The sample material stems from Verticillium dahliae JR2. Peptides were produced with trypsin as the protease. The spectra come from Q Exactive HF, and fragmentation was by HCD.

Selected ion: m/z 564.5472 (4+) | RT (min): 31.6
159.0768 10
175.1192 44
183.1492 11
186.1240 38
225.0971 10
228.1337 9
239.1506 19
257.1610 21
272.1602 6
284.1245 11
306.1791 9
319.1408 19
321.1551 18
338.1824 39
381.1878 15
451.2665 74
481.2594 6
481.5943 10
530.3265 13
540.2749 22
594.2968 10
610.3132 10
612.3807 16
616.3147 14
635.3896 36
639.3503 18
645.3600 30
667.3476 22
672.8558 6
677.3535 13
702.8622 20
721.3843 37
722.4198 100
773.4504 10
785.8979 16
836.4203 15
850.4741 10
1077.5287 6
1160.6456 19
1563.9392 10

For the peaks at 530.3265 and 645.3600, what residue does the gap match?
The residue mass of aspartate (D) is 115.0269, which matches the gap of 115.0335.

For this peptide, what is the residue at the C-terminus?
Arginine (R)

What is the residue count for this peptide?
Peptide length = 19 residues.

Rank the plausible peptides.
PSHLEIHPLSDQQKDELIR - high

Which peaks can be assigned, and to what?
175.1192: y(1), 530.3265: y(4), 645.3600: y(5), 773.4504: y(6), 451.2665: y(7)^2, 616.3147: y(10)^2, 672.8558: y(11)^2, 721.3843: y(12)^2, 481.2594: y(12)^3, 677.3535: b(6), 481.5943: y(12)^3 13C
Probable second peptide in the scan: GKAPDAVLTHQTNAQSALLYR (4+), giving 186.1240: b(2), 257.1610: b(3), 338.1824: y(2), 540.2749: b(6), 635.3896: y(5), 722.4198: y(6), 850.4741: y(7)